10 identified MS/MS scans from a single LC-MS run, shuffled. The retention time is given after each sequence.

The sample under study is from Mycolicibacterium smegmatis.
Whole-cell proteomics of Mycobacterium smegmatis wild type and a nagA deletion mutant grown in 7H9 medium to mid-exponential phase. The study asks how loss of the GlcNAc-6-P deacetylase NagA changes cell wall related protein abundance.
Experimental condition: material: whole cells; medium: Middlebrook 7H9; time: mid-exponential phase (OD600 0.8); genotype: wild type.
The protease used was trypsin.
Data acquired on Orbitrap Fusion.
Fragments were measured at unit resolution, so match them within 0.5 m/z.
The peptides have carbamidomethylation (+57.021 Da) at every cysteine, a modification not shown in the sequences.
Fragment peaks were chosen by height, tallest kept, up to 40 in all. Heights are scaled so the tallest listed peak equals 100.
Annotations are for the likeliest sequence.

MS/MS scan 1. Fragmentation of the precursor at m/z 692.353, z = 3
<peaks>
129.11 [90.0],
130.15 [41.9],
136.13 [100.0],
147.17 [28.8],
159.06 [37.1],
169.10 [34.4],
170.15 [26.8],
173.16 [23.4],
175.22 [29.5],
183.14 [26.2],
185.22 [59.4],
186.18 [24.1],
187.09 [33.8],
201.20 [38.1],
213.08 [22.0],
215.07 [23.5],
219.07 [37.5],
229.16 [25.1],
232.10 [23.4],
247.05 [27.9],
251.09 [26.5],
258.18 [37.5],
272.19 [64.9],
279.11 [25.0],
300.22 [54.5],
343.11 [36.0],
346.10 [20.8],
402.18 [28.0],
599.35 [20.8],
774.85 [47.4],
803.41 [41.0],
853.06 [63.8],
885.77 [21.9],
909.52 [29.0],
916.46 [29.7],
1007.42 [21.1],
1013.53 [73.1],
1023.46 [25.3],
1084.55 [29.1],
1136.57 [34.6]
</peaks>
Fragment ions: 147.17: y1 +K, 1023.46: y9, 1136.57: y10 +L, 774.85: y14²⁺, 853.06: y16²⁺ +GV, 129.11: b2 +GA, 258.18: b3 +E, 885.77: b17²⁺, 402.18: y4-H2O, 909.52: y8 or y17²⁺
Ranking:
  GAELGVGEILLNSMDRDGTK [99%]
RT (min): 87.1

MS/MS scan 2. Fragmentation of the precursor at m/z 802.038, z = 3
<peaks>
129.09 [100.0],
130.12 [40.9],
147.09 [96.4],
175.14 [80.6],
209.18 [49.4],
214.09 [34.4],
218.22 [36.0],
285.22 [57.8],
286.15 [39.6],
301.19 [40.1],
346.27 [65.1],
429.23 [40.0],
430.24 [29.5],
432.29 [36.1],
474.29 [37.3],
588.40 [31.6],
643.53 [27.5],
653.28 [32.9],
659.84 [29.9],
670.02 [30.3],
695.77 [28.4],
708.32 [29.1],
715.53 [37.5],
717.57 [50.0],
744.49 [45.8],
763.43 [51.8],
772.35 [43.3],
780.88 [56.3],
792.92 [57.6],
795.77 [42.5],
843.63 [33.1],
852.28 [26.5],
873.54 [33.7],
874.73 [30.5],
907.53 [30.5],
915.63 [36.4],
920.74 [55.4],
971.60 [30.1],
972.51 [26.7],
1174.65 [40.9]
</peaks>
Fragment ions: 218.22: y2 +AK, 346.27: y4 +GA, 971.60: y9, 670.02: y12²⁺ +HTE, 795.77: y14²⁺ +HN, 852.28: y15²⁺ +L, 920.74: y16²⁺ +H, 175.14: b2 +SS, 653.28: b12²⁺, 717.57: b13²⁺ +E, 129.09: y1-H2O, 301.19: b4-H2O, 708.32: b13-H2O²⁺, 147.09: y1 or a2
Ranking:
  SSGSFVHLHNHTEYSM(ox)LDGAAK [99%]
RT (min): 35.3

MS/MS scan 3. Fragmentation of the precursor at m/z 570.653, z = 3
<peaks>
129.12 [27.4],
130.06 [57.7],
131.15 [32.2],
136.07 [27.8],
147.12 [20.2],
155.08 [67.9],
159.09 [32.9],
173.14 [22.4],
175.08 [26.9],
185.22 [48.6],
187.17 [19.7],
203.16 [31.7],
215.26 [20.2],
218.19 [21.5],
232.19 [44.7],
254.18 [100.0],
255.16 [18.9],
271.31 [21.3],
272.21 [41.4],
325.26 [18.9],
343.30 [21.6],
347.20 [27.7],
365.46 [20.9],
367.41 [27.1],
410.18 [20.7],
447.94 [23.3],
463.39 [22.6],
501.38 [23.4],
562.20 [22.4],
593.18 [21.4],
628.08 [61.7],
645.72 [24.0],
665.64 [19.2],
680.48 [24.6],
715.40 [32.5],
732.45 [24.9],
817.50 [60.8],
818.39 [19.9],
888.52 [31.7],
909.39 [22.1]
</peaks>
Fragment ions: 175.08: y1 +R, 232.19: y2 +G, 347.20: y3 +D, 817.50: y7, 888.52: y8 +A, 501.38: y9²⁺ +I, 628.08: y12²⁺ +PGV, 159.09: b2 +AS, 272.21: b3 +I, 343.30: b4 +A, 254.18: b3-H2O, 325.26: b4-H2O, 818.39: y7+i
Ranking:
  ASIAIPGVIAPHVHDGR [99%]
RT (min): 49.3

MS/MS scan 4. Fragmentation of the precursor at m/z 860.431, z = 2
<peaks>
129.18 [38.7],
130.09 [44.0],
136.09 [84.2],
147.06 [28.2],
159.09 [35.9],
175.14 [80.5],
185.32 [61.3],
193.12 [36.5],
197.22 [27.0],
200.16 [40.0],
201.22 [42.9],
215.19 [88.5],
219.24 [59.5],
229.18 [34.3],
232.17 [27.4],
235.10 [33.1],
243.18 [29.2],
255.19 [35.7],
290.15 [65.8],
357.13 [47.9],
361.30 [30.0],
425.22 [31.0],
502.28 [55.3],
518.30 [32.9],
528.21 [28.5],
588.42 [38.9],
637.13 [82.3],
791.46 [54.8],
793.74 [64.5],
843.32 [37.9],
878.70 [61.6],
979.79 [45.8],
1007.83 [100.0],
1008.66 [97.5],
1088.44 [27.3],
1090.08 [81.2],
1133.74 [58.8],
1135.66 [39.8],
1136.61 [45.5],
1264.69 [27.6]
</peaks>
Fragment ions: 175.14: y1 +R, 361.30: y3 +SV, 791.46: y7, 1007.83: y9 +SE, 1135.66: y11 +GA, 1264.69: y12 +E, 229.18: b2 +DL, 357.13: b3 +Q, 201.22: a2
Ranking:
  DLQVEGASEPVSFSVR [99%]
RT (min): 74.7

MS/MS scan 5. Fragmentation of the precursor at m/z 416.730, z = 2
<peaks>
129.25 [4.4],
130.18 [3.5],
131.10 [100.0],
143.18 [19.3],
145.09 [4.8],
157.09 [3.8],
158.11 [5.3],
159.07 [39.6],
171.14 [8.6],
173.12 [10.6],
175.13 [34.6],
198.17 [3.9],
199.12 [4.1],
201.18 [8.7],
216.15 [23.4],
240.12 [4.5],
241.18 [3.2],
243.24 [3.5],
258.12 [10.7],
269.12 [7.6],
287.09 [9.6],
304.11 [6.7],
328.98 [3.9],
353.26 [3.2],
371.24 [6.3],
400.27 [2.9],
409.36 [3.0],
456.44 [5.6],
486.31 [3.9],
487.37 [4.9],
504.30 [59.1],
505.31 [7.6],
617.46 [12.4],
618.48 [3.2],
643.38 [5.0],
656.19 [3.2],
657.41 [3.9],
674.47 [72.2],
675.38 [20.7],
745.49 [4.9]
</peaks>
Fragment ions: 175.13: y1 +R, 304.11: y2 +E, 504.30: y4 +SL, 617.46: y5 +L, 674.47: y6 +G, 745.49: y7 +A, 159.07: b2 +SA, 216.15: b3 +G, 157.09: y1-H2O, 158.11: y1-NH3, 287.09: y2-NH3, 400.27: y3-NH3, 486.31: y4-H2O, 487.37: y4-NH3, 657.41: y6-NH3, 198.17: b3-H2O, 131.10: a2, 505.31: y4+i, 618.48: y5+i, 675.38: y6+i
Ranking:
  SAGLSLER [99%]
RT (min): 30.4

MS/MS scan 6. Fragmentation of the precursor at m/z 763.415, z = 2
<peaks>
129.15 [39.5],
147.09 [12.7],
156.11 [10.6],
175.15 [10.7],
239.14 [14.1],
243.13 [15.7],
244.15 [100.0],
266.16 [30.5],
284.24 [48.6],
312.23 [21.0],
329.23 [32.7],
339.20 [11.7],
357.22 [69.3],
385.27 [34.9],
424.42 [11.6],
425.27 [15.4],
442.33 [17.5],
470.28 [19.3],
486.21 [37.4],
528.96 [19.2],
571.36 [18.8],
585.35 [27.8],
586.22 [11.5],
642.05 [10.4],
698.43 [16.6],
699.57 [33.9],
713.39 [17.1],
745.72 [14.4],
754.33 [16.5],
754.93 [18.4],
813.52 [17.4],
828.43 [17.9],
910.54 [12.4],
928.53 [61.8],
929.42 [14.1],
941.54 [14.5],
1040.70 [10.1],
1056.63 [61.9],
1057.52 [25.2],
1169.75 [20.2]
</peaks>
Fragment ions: 147.09: y1 +K, 284.24: y2 +H, 385.27: y3 +T, 486.21: y4 +T, 585.35: y5 +V, 698.43: y6 +I, 813.52: y7 +D, 928.53: y8 +D, 1056.63: y9 +K, 528.96: y9²⁺, 1169.75: y10 +L, 642.05: y11²⁺ +L, 244.15: b3 +GGE, 357.22: b4 +L, 470.28: b5 +L, 713.39: b7 +KD, 828.43: b8 +D, 941.54: b9 +I, 1040.70: b10 +V, 571.36: b11²⁺ +T, 129.15: y1-H2O, 266.16: y2-H2O, 910.54: y8-H2O, 339.20: b4-H2O, 329.23: a4, 442.33: a5, 754.33: prec-H2O²⁺, 586.22: y5+i, 929.42: y8+i, 1057.52: y9+i
Ranking:
  GGELLKDDIVTTHK [99%]
RT (min): 31.7

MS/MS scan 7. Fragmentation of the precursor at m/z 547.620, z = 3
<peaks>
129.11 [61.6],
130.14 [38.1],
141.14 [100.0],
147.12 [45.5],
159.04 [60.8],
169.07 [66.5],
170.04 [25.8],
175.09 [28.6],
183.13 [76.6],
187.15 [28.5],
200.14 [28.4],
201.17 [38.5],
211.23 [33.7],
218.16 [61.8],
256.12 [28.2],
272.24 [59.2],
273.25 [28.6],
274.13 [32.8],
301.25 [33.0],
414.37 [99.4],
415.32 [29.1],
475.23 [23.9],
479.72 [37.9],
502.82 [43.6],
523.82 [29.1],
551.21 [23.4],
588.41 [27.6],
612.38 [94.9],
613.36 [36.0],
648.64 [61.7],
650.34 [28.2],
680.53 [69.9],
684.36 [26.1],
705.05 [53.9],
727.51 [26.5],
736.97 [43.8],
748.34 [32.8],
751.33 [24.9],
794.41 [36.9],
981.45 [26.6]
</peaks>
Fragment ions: 147.12: y1 +K, 218.16: y2 +A, 414.37: y4 +PV, 612.38: y6 +PT, 727.51: y7 +D, 680.53: y12²⁺, 736.97: y13²⁺ +L, 169.07: b2 +AP, 748.34: b14²⁺, 129.11: y1-H2O, 200.14: y2-H2O, 141.14: a2, 159.04: W immonium, 415.32: y4+i, 613.36: y6+i
Ranking:
  APLGWNM(ox)KDPTPVAK [99%]
RT (min): 37.5

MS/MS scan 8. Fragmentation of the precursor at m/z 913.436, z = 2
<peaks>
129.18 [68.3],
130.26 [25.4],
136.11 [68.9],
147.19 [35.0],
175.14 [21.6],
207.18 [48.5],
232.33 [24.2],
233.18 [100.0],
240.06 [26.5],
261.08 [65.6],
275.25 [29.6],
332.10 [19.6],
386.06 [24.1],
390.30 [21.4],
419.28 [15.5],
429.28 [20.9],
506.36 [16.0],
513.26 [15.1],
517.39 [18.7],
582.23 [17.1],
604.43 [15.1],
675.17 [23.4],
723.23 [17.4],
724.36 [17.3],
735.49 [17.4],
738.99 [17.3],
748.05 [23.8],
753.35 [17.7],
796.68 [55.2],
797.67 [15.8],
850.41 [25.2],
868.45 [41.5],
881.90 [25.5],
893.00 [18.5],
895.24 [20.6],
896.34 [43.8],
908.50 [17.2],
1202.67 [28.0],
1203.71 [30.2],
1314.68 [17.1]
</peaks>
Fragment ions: 147.19: y1 +K, 275.25: y2 +K, 517.39: y4 +LE, 868.45: y7 +STY, 1202.67: y10 +GNY, 748.05: y12²⁺ +YE, 796.68: y13²⁺ +P, 332.10: b3 +AYP, 129.18: y1-H2O, 850.41: y7-H2O, 1314.68: y11-NH3, 738.99: y12-H2O²⁺, 207.18: a2, 136.11: Y immonium
Ranking:
  AYPYEGNYSTYLEKK [99%]
RT (min): 49.9

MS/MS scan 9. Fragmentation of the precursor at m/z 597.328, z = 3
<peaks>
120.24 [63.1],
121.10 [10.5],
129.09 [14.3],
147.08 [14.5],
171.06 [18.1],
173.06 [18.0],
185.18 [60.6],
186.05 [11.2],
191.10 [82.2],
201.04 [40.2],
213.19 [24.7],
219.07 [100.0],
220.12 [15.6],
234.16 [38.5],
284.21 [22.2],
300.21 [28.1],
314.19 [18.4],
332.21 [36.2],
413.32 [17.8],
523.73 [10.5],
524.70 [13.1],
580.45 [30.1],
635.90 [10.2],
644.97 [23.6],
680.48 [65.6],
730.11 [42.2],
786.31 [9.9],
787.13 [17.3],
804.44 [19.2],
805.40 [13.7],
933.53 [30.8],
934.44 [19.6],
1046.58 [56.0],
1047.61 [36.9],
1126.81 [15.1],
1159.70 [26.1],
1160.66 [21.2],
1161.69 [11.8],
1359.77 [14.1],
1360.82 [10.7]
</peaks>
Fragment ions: 147.08: y1 +K, 234.16: y2 +S, 804.44: y7, 933.53: y8 +E, 1046.58: y9 +L, 523.73: y9²⁺, 1159.70: y10 +I, 580.45: y10²⁺, 644.97: y11²⁺ +E, 1359.77: y12 +A, 680.48: y12²⁺, 730.11: y13²⁺ +V, 524.70: y14³⁺ +L, 219.07: b2 +FA, 332.21: b3 +L, 129.09: y1-H2O, 635.90: y11-H2O²⁺, 201.04: b2-H2O, 314.19: b3-H2O, 413.32: b4-H2O, 191.10: a2, 120.24: F immonium, 934.44: y8+i, 1047.61: y9+i, 1160.66: y10+i, 1360.82: y12+i
Ranking:
  FALVAEILEDRLGESK [99%]
RT (min): 95.9

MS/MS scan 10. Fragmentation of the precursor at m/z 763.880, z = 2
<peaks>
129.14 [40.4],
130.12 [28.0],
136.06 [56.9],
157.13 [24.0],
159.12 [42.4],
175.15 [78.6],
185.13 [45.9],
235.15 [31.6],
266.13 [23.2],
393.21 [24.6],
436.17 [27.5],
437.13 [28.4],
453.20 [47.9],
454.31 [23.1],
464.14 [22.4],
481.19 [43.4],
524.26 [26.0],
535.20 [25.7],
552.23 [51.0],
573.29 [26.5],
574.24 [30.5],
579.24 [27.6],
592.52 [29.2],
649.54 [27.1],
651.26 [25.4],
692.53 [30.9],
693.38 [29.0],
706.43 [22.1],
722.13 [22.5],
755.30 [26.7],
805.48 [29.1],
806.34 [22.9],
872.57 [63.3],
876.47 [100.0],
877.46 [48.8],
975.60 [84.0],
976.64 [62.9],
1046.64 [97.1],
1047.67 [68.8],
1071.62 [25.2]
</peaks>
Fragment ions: 175.15: y1 +R, 393.21: y3 +SM, 579.24: y4 +W, 692.53: y5 +L, 805.48: y6 +L, 876.47: y7 +A, 975.60: y8 +V, 1046.64: y9 +A, 592.52: y10²⁺ +H, 649.54: y12²⁺ +GG, 706.43: y13²⁺ +N, 481.19: b5, 552.23: b6 +A, 651.26: b7 +V, 157.13: y1-H2O, 464.14: b5-NH3, 535.20: b6-NH3, 453.20: a5, 524.26: a6, 159.12: W immonium, 877.46: y7+i, 976.64: y8+i, 1047.67: y9+i
Ranking:
  DNGGHAVALLWSMR [99%]
RT (min): 77.3